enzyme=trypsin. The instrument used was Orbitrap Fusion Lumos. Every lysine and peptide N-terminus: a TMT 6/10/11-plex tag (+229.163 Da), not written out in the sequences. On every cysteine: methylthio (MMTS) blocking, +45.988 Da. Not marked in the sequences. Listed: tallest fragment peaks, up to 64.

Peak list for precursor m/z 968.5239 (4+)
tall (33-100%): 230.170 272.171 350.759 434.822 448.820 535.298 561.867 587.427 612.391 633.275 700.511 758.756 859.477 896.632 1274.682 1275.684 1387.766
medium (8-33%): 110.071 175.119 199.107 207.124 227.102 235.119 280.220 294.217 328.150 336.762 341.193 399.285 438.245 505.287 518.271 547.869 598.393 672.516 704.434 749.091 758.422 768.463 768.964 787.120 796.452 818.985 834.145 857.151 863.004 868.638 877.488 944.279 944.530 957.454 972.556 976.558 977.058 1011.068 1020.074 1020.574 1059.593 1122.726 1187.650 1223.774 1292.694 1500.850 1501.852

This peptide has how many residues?
The peptide is 31 residues long.

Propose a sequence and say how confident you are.
KIPVPETPSQTSLDSPHLLSQSLPLNPPS(+79.97)PR (confidence 0.99)

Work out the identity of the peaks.
448.82: b4(2+) | 272.17: y2 | 859.48: y8-H3PO4 | 896.63: b4 | 612.39: b7(2+) | 350.76: b2(2+) | 758.76: b17(3+) 13C | 700.51: b2 | 587.43: b1 | 561.87: b6(2+) | 535.30: y5-H3PO4 | 1275.68: y12-H3PO4 13C | 1274.68: y12-H3PO4 | 1387.77: y13-H3PO4 | 230.17: tag ion | 633.28: y5 | 977.06: b14(2+) 13C | 758.42: b17(3+) | 957.45: y8 | 1223.77: b7 | 1059.59: y10-H3PO4 | 235.12: int PH | 1020.57: b15(2+) 13C | 868.64: a4 | 207.12: int PH-CO | 768.96: b10(2+) 13C | 972.56: y9-H3PO4 | 768.46: b10(2+) | 399.29: b3(2+) | 328.15: int PET | 294.22: b1(2+) | 1501.85: y14-H3PO4 13C | 976.56: b14(2+) | 438.25: y4-H3PO4 | 1500.85: y14-H3PO4 | 704.43: b9(2+) | 110.07: imm. H | 818.99: b11(2+) | 227.10: int PE | 341.19: y3-H3PO4 | 1011.07: b15-H2O(2+) | 175.12: y1 | 672.52: a2 | 1020.07: b15(2+) | 1187.65: y11-H3PO4 | 1122.73: b6 | 199.11: int TP

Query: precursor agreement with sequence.
Expected m/z 968.5247; deviation -0.9 ppm.

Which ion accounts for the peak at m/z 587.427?
Ion b1 is the peak at m/z 587.427: the first residue (K), charge 1+.